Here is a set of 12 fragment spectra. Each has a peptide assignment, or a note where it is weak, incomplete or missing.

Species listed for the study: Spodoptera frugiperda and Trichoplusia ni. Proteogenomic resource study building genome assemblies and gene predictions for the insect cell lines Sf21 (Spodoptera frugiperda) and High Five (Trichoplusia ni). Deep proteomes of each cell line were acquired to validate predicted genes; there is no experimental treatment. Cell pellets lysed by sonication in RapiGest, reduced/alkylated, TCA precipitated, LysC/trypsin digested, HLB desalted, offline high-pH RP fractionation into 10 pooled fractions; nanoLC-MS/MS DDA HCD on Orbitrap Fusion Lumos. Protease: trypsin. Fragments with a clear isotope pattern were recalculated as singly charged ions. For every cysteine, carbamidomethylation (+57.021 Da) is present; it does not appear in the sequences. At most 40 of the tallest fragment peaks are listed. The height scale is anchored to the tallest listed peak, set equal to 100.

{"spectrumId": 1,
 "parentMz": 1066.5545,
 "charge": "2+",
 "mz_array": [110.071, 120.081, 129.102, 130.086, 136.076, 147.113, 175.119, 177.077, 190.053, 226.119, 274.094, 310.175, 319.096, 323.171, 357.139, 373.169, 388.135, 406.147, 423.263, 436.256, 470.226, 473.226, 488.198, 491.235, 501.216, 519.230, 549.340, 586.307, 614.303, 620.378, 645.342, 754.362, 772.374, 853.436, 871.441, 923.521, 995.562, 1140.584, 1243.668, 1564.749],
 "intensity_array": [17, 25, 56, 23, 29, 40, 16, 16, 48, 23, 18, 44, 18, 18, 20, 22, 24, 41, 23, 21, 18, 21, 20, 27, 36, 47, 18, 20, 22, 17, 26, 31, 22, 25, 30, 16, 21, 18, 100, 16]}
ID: DKEDTANTFIAAATTGVLYK picked at isotope +3 - 90%
Matched peaks:
  147.113 y1
  310.175 y2
  423.263 y3
  923.521 y9
  373.169 b3
  488.198 b4
  129.102 y1-H2O
  130.086 y1-NH3
  226.119 b2-H2O
  120.081 imm. F
  136.076 imm. Y

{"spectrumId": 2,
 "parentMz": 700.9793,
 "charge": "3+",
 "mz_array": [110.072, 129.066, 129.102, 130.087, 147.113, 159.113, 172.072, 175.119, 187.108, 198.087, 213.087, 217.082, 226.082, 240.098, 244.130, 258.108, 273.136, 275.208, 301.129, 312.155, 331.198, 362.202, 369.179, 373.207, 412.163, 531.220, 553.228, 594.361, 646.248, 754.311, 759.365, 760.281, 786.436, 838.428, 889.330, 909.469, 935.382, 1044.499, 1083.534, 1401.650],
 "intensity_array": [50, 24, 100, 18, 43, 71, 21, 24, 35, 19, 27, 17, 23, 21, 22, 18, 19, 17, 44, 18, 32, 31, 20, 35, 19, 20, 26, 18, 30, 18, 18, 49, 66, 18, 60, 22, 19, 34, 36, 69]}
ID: HYETDNEQSSAEDTAFKK picked at isotope +1 - 99%
Matched peaks:
  147.113 y1
  275.208 y2
  594.361 y5
  838.428 y7
  909.469 y8
  1083.534 y10
  301.129 b2
  531.220 b4
  646.248 b5
  760.281 b6
  889.330 b7
  129.102 y1-H2O
  130.087 y1-NH3
  412.163 b3-H2O
  273.136 a2
  110.072 imm. H

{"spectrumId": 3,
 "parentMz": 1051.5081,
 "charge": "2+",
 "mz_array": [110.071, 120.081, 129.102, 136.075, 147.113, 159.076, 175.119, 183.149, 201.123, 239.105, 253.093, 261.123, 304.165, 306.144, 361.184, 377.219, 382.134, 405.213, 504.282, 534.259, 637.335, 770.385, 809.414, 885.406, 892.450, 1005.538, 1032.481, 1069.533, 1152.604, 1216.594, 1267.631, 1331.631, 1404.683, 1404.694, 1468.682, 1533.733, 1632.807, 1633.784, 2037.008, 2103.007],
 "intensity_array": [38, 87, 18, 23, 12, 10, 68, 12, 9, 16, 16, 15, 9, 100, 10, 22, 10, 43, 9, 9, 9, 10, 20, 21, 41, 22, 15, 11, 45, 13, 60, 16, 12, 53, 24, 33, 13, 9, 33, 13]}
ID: TGFVVEHDFIM[+15.9949]ATYLADR picked at isotope +1 - 99%
Matched peaks:
  175.119 y1
  361.184 y3
  637.335 y5
  809.414 y7
  1069.533 y9
  1216.594 y10
  1331.631 y11
  1468.682 y12
  159.076 b2
  306.144 b3
  405.213 b4
  504.282 b5
  770.385 b7
  885.406 b8
  1032.481 b9
  892.450 y8-CH4SO
  1005.538 y9-CH4SO
  1152.604 y10-CH4SO
  1267.631 y11-CH4SO
  1404.694 y12-CH4SO
  1533.733 y13-CH4SO
  1632.807 y14-CH4SO
  377.219 a4
  253.093 HD internal
  261.123 IM[+15.9949] internal
  304.165 GFV internal
  382.134 EHD internal
  110.071 imm. H
  120.081 imm. F
  136.075 imm. Y
  1633.784 y14-CH4SO iso1

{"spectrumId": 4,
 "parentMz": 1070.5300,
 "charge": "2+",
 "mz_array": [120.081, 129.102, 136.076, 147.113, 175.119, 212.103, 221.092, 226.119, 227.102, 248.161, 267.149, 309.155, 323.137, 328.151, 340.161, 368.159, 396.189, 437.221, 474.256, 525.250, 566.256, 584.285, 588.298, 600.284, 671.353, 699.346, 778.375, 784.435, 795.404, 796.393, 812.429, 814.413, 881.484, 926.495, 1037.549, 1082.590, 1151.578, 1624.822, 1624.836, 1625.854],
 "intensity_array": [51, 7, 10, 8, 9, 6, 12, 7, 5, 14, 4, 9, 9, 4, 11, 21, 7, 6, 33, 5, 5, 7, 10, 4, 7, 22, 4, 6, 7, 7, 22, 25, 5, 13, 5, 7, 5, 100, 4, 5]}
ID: YGFFPPNSFGVIPQNPETK picked at isotope +1 - 98%
Matched peaks:
  147.113 y1
  248.161 y2
  474.256 y4
  588.298 y5
  926.495 y8
  1082.590 y10
  1624.836 y15
  221.092 b2
  368.159 b3
  129.102 y1-H2O
  795.404 y7-H2O
  340.161 a3
  212.103 PN internal
  226.119 PQ internal
  227.102 PE internal
  309.155 PPN internal
  328.151 PET internal
  396.189 PPNS internal
  437.221 PQNP internal
  566.256 PQNPE internal
  600.284 PPNSFG internal
  120.081 imm. F
  136.076 imm. Y
  1625.854 y15 iso1

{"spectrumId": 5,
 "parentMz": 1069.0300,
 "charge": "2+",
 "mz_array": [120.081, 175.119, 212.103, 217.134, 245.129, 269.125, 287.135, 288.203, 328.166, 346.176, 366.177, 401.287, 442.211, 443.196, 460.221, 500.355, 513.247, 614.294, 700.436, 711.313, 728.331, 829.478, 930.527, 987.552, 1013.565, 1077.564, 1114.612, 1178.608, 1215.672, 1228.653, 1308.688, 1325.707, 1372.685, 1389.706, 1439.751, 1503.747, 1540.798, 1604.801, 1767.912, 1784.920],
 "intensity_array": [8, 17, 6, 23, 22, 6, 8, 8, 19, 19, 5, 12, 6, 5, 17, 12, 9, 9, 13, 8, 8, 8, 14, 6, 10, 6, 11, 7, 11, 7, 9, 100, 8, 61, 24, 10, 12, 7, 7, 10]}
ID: AGGTPFTNPNTM[+15.9949]TEAEVIIR picked at isotope +2 - 99%
Matched peaks:
  175.119 y1
  288.203 y2
  401.287 y3
  500.355 y4
  700.436 y6
  829.478 y7
  930.527 y8
  1077.564 y9
  1178.608 y10
  1389.706 y12
  1503.747 y13
  1604.801 y14
  287.135 b4
  1013.565 y9-CH4SO
  1114.612 y10-CH4SO
  1228.653 y11-CH4SO
  1325.707 y12-CH4SO
  1372.685 y12-NH3
  1439.751 y13-CH4SO
  1540.798 y14-CH4SO
  1784.920 y16-CH4SO
  269.125 b4-H2O
  366.177 b5-H2O
  513.247 b6-H2O
  614.294 b7-H2O
  728.331 b8-H2O
  212.103 NP internal
  217.134 PF-CO internal
  245.129 PF internal
  328.166 TPF-H2O internal
  346.176 TPF internal
  460.221 PFTN internal
  120.081 imm. F

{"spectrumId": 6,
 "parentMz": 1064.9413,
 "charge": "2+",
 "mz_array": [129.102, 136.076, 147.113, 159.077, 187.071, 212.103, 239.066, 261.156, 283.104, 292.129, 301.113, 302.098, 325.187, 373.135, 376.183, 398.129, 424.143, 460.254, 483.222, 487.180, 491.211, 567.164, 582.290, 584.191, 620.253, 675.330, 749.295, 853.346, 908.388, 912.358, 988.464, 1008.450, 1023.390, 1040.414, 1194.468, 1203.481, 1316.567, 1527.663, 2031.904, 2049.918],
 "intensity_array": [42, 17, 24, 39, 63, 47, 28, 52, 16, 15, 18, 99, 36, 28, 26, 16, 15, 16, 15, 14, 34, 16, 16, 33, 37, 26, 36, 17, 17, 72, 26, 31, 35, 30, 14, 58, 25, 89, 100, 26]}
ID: DADANNPNLYQYEEDDNK picked at isotope +1 - 99%
Matched peaks:
  147.113 y1
  261.156 y2
  376.183 y3
  491.211 y4
  620.253 y5
  749.295 y6
  912.358 y7
  1040.414 y8
  1203.481 y9
  1316.567 y10
  1527.663 y12
  187.071 b2
  302.098 b3
  373.135 b4
  487.180 b5
  129.102 y1-H2O
  1023.390 y8-NH3
  584.191 b6-NH3
  159.077 a2
  212.103 NP internal
  292.129 YQ internal
  301.113 DAN internal
  325.187 PNL internal
  136.076 imm. Y

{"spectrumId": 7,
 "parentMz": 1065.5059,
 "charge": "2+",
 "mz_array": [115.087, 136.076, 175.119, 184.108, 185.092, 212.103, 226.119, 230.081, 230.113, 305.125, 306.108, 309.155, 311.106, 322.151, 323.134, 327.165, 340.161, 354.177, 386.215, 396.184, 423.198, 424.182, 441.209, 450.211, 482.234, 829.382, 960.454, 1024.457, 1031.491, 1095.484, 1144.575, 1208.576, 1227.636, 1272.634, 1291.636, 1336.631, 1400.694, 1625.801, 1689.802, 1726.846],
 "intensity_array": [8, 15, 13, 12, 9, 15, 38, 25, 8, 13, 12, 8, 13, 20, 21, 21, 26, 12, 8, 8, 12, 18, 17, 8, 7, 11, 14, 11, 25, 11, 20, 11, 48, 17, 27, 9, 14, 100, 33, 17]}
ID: NPQTPQQQLANW[+31.9898]LEQM[+15.9949]R - 85%
Matched peaks:
  175.119 y1
  322.151 y2
  450.211 y3
  1024.457 y7
  1095.484 y8
  1208.576 y9
  1336.631 y10
  1689.802 y13
  212.103 b2
  340.161 b3
  441.209 b4
  305.125 y2-NH3
  386.215 y3-CH4SO
  960.454 y7-CH4SO
  1031.491 y8-CH4SO
  1144.575 y9-CH4SO
  1272.634 y10-CH4SO
  1400.694 y11-CH4SO
  1625.801 y13-CH4SO
  1726.846 y14-CH4SO
  323.134 b3-NH3
  423.198 b4-H2O
  424.182 b4-NH3
  184.108 a2
  309.155 PQT-H2O internal
  327.165 PQT internal
  354.177 PQQ internal
  482.234 PQQQ internal

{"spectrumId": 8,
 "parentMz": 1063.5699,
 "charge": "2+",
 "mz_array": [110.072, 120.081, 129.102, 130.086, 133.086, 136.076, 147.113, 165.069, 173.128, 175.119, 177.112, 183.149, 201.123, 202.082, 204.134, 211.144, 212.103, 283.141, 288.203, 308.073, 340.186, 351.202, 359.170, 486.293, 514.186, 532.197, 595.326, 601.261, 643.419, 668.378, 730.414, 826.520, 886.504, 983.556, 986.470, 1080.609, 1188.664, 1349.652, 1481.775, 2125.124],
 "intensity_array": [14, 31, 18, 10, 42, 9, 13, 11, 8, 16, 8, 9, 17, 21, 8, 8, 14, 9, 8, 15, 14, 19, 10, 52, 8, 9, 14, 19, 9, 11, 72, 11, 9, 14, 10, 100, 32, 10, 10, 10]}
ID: NSNSEISLSLPPGVPFPLEK picked at isotope +1 - 90%
Matched peaks:
  147.113 y1
  486.293 y4
  730.414 y6
  886.504 y8
  983.556 y9
  1080.609 y10
  202.082 b2
  532.197 b5
  129.102 y1-H2O
  130.086 y1-NH3
  514.186 b5-H2O
  2125.124 precursor
  173.128 IS-CO internal
  183.149 LP-CO internal
  201.123 IS internal
  211.144 LP internal
  340.186 PLE internal
  351.202 PPGV internal
  595.326 PPGVPF internal
  120.081 imm. F

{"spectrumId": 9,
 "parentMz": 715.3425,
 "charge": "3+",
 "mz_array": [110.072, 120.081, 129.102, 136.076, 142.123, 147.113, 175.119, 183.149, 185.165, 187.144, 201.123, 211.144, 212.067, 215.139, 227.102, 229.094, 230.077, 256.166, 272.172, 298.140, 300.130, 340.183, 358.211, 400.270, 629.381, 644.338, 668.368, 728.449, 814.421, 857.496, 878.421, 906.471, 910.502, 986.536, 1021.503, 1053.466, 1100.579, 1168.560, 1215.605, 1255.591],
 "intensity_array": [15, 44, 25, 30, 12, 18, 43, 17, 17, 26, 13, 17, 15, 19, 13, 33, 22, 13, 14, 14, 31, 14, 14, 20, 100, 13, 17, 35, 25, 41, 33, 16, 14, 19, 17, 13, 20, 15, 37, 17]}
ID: NNALVN[+0.9840]NFSFDYVEDKPR picked at isotope +1 - 50%; or NNALVNN[+0.9840]FSFDYVEDKPR picked at isotope +1 - 35%
Matched peaks for the leading candidate:
  175.119 y1
  272.172 y2
  400.270 y3
  644.338 y5
  906.471 y7
  1021.503 y8
  1168.560 y9
  1255.591 y10
  229.094 b2
  300.130 b3
  212.067 b2-NH3
  120.081 imm. F
  136.076 imm. Y

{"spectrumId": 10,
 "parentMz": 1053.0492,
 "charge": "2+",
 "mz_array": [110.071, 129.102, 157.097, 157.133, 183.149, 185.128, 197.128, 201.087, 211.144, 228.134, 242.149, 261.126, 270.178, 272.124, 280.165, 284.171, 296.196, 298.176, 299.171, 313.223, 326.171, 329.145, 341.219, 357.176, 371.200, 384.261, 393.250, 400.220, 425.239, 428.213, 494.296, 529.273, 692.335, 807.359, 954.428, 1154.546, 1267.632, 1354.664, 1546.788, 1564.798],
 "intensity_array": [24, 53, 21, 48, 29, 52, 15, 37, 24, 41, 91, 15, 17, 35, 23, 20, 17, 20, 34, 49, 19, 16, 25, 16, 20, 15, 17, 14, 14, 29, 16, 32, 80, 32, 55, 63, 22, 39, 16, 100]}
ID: AIGVAEPLSITVFDYGTSHK - 99%
Matched peaks:
  284.171 y2
  371.200 y3
  529.273 y5
  692.335 y6
  807.359 y7
  954.428 y8
  1154.546 y10
  1267.632 y11
  1354.664 y12
  1564.798 y14
  185.128 b2
  242.149 b3
  341.219 b4
  129.102 y1-H2O
  1546.788 y14-H2O
  157.133 a2
  313.223 a4
  157.097 GV internal
  183.149 PL-CO internal
  201.087 AE internal
  211.144 PL internal
  228.134 GVA internal
  270.178 IGV internal
  280.165 PLS-H2O internal
  298.176 PLS internal
  357.176 GVAE internal
  110.071 imm. H

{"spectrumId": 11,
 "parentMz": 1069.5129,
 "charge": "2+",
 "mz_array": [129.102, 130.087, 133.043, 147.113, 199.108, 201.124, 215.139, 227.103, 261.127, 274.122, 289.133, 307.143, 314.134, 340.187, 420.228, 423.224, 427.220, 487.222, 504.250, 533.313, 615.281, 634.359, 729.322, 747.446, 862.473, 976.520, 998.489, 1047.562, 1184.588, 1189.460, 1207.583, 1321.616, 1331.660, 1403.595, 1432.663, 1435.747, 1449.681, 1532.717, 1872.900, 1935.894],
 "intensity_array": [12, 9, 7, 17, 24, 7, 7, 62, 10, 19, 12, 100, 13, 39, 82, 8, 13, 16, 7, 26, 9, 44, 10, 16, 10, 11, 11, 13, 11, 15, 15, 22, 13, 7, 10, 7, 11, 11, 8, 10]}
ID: LSPELM[+15.9949]QNCANDITILCK picked at isotope +2 - 99%
Matched peaks:
  147.113 y1
  307.143 y2
  420.228 y3
  533.313 y4
  634.359 y5
  747.446 y6
  862.473 y7
  976.520 y8
  1047.562 y9
  1207.583 y10
  1321.616 y11
  1449.681 y12
  1935.894 y16
  201.124 b2
  427.220 b4
  129.102 y1-H2O
  130.087 y1-NH3
  289.133 y2-H2O
  1432.663 y12-NH3
  1532.717 y13-CH4SO
  199.108 PE-CO internal
  215.139 IT internal
  227.103 PE internal
  261.127 LM[+15.9949] internal
  274.122 LC internal
  314.134 SPE internal
  340.187 PEL internal
  487.222 PELM[+15.9949] internal
  615.281 PELM[+15.9949]Q internal
  729.322 PELM[+15.9949]QN internal
  133.043 imm. C(cam)

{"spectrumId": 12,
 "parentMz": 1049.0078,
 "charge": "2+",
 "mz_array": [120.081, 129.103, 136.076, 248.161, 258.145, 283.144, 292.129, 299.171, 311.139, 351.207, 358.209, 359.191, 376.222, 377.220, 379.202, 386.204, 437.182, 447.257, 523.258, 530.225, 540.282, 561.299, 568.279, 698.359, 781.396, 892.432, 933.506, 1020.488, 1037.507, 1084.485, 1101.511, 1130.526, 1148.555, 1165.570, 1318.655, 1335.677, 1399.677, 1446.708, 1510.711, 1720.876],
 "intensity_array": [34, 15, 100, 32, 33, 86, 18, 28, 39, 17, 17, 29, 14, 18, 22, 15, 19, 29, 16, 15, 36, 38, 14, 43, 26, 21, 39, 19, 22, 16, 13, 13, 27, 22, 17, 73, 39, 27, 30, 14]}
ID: YFSGLQGLQQQM[+15.9949]HNAQTK picked at isotope +2 - 99%
Matched peaks:
  248.161 y2
  376.222 y3
  447.257 y4
  561.299 y5
  698.359 y6
  1101.511 y9
  1399.677 y12
  311.139 b2
  568.279 b5
  129.103 y1-H2O
  358.209 y3-H2O
  359.191 y3-NH3
  781.396 y7-CH4SO
  1037.507 y9-CH4SO
  1084.485 y9-NH3
  1165.570 y10-CH4SO
  1335.677 y12-CH4SO
  1510.711 y13-NH3
  1720.876 y16-CH4SO
  437.182 b4-H2O
  283.144 a2
  540.282 a5
  258.145 SGL internal
  292.129 FSG internal
  299.171 GLQ internal
  386.204 SGLQ internal
  120.081 imm. F
  136.076 imm. Y